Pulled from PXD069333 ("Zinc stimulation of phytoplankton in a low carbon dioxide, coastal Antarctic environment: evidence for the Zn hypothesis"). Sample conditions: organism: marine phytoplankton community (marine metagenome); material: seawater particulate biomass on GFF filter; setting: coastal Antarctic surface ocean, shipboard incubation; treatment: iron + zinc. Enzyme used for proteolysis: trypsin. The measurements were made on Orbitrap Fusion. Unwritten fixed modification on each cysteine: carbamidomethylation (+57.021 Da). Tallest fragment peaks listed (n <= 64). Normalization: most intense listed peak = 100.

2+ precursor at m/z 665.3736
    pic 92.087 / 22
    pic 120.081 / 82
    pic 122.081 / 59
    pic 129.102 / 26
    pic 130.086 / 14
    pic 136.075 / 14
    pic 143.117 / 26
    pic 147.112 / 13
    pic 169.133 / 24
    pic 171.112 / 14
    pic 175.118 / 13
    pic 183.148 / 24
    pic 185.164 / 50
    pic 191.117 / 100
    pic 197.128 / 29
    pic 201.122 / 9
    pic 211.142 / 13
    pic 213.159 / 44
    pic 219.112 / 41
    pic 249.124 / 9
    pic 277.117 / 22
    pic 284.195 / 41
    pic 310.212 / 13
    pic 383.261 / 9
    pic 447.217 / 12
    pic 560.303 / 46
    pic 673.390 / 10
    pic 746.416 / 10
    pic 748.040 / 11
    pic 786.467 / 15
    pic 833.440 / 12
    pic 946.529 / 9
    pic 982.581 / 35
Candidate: AFEPVLILGQDK (firm, 99%)
PTMs: none
Explained intensity: 76%
Bonds covered: 7 of 11
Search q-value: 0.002
Precursor neutral mass: 1328.733 Da
Stretches of unproven order: A1-F2, P4-V5, G9-D11
Matched peaks: 191.117 is a2+, 120.081 is immonium F, 185.164 is int VL-CO, 560.303 is y5+, 213.159 is int VL, 219.112 is b2+, 284.195 is int ILG, 982.581 is y9+, 197.128 is int PV, 129.102 is y1-H2O+, 143.117 is int LG-CO, 169.133 is int PV-CO, 277.117 is int FE, 786.467 is y7+, 130.086 is y1-NH3+, 171.112 is int LG, 147.112 is y1+, 310.212 is int PVL, 447.217 is y4+, 673.390 is y6+, 249.124 is int FE-CO